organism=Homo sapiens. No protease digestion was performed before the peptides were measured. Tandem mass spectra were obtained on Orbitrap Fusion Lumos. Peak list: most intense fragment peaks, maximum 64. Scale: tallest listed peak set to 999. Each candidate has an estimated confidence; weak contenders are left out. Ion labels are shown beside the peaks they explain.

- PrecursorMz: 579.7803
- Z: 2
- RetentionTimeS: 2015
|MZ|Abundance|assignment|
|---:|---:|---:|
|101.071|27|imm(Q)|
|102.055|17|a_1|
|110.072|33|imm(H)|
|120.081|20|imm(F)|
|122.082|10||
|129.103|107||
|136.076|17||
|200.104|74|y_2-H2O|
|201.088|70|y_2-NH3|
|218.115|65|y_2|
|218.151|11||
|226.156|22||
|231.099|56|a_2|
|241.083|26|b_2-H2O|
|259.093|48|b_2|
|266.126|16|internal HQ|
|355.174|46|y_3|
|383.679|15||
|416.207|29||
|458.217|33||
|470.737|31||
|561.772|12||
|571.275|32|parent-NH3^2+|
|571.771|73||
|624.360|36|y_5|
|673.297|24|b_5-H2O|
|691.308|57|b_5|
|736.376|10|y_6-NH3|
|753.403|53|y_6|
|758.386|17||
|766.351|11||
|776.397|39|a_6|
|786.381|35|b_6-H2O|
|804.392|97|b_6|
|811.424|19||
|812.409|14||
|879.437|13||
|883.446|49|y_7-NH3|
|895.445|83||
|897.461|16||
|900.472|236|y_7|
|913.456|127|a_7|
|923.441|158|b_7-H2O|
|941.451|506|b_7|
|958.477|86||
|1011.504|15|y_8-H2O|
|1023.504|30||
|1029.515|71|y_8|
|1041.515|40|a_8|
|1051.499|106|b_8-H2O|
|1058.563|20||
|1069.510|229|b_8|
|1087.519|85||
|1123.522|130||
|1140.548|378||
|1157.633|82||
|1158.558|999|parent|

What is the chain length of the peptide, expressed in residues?
9 residues.

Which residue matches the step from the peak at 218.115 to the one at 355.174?
Observed difference: 137.059. Matching residue: histidine (H). Residue mass: 137.059.

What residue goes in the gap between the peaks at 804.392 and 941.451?
The peaks are 137.059 apart, matching histidine (H) with residue mass 137.059.

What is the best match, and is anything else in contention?
EEFERIHQA
P(correct): 0.99
Runners-up: none

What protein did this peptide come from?
Nuclear factor related to kappa-B-binding protein (NFRKB, Q6P4R8), residues 657 to 665.

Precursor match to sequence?
The calculated m/z is 579.7805, so the error is -0.4 ppm.